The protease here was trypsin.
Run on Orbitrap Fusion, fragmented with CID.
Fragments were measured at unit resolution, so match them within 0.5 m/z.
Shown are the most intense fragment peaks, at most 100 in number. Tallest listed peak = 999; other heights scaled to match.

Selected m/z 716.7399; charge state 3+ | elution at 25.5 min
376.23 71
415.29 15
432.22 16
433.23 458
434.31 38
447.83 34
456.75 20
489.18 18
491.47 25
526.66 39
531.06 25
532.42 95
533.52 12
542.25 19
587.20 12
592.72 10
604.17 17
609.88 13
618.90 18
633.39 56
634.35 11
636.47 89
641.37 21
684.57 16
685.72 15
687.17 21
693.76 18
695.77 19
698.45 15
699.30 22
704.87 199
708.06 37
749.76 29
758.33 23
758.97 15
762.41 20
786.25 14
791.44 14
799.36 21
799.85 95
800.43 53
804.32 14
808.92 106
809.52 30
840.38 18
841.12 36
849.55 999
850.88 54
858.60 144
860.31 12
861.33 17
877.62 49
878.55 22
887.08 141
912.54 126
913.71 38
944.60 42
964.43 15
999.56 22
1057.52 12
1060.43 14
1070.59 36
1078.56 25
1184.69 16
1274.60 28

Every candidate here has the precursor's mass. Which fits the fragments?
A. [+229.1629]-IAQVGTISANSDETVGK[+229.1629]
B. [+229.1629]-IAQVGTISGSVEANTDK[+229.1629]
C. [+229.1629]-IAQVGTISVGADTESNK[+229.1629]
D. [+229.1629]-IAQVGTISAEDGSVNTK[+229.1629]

Option A, [+229.1629]-IAQVGTISANSDETVGK[+229.1629]. The number of matched b and y ions is 18 for A, 11 for B, 9 for C and 11 for D.

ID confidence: very high
Assigned peaks:
376.23,y1
433.23,y2
434.31,y2 isotope
491.47,b8-H2O++
532.42,y3
533.52,y3 isotope
633.39,y4
634.35,y4 isotope
636.47,b11++
641.37,b4
758.33,b13++
799.85,b14-H2O++
808.92,b14++
849.55,b15-H2O++
858.60,b15++
887.08,b16++
912.54,b7
913.71,b7 isotope
999.56,b8
1070.59,b9
1078.56,y8
1184.69,b10